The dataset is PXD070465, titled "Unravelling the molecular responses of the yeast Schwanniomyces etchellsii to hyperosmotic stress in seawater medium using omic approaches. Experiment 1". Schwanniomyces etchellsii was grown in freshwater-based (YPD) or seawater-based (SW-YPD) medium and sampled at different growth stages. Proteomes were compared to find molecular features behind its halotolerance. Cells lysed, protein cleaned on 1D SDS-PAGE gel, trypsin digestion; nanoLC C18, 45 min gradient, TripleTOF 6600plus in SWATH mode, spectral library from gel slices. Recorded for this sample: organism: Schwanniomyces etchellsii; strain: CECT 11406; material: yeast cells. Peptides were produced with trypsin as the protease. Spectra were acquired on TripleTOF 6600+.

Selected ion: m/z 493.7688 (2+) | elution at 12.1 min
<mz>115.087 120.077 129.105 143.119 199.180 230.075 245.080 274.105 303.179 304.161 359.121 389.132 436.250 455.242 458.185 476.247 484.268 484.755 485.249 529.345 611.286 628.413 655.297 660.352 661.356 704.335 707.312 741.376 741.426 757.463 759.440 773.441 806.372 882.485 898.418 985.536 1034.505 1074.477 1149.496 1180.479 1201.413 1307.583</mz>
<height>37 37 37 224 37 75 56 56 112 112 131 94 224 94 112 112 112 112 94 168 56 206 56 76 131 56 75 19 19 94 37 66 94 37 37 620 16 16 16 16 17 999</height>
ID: NDEVILQR
Conf.: 95%
Molecular formula: C41H71N13O15
Monoisotopic mass: 985.5193 Da
Mass error: +3.8 ppm
Intensity explained: 23%
Bond coverage: 4 of 7
Measured neutral mass: 985.523 Da
Peak identities: 230.075 [b2] | 303.179 [y2] | 359.121 [b3] | 458.185 [b4] | 484.755 [prec-H2O 2+] | 485.249 [prec-NH3 2+] | 529.345 [y4] | 628.413 [y5] | 757.463 [y6]